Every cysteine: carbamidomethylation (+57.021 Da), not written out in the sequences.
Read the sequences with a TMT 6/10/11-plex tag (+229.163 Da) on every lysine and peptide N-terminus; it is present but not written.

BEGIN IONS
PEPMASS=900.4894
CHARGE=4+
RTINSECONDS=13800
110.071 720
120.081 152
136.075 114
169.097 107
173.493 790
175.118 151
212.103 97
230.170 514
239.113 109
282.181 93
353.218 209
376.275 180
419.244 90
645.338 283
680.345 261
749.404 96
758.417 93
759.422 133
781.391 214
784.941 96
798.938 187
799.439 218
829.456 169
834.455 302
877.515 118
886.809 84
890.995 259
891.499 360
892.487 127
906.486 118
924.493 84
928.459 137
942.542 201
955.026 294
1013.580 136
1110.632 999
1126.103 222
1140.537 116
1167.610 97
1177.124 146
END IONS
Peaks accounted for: 175.118: y1 +R; 419.244: y3 +LM; 645.338: y5 +PE; 758.417: y6 +I; 829.456: y7 +A; 942.542: y8 +L; 1013.580: y9 +A; 1110.632: y10 +P; 680.345: b4; 781.391: b5 +T; 928.459: b6 +F; 1140.537: b8 +PD; 749.404: b9^2 +K; 798.938: b10^2 +V; 834.455: b11^2 +A; 890.995: b12^2 +I; 955.026: b13^2 +Q; 1126.103: b16^2 +LND; 1167.610: b17-H2O^2; 169.097: int(PA); 239.113: int(TH); 282.181: int(PAL); 353.218: int(PALA); 110.071: imm H; 120.081: imm F; 230.170: cleaved tag; 799.439: b10^2 isotope; 891.499: b12^2 isotope
Proposed peptides:
  TSFDTFPDKVAIQLNDTHPALAIPELMR: 0.99
Chemical formula: C157[13C]8H262N38[15N]2O47S | Theoretical neutral mass: 3597.9271 Da | Explained intensity: 76% | Bond coverage: 18 of 27 | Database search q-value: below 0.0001

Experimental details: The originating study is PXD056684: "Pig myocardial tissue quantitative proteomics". The sample analysed here came from Sus scrofa domesticus. Sample details: strain: Large White; material: myocardial tissue. Digestion enzyme: trypsin. Which instrument and fragmentation? Orbitrap Fusion and HCD.